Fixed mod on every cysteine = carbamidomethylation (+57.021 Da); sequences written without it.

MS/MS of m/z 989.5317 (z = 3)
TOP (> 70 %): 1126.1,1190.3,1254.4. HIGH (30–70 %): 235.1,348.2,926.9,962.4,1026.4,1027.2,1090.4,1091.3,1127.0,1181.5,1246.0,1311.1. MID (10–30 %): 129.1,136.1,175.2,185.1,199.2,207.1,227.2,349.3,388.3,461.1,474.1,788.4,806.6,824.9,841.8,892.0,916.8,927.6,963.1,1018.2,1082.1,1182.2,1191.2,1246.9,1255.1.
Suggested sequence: YALLQQAQQAAVAAVRPGVTAEQVDAAAR
How sure: 0.90
Modifications: none
Molecular formula: C128H212N40O41
Theoretical neutral mass: 2965.5734 Da
Matched intensity: 33%
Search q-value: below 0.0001
Order not shown by the fragments: Y1-A2, Q5-A7, A11-D25
Annotation:
175.2: y1 +R
388.3: y4 +AAA
926.9: y19²⁺
962.4: y20²⁺ +A
1026.4: y21²⁺ +Q
1090.4: y22²⁺ +Q
235.1: b2 +YA
348.2: b3 +L
461.1: b4 +L
788.4: b7 +QQA
207.1: a2
841.8: y17²⁺ or b16²⁺
136.1: imm(Y)

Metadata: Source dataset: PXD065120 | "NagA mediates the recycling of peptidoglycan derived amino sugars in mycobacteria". The sample analysed here came from Mycolicibacterium smegmatis. Recorded for this sample: material: whole cells; medium: Middlebrook 7H9; time: mid-exponential phase (OD600 0.8); genotype: wild type. Protein digestion was performed with trypsin. The instrument was Orbitrap Fusion. Low-resolution MS/MS; allow 0.5 m/z on fragment masses.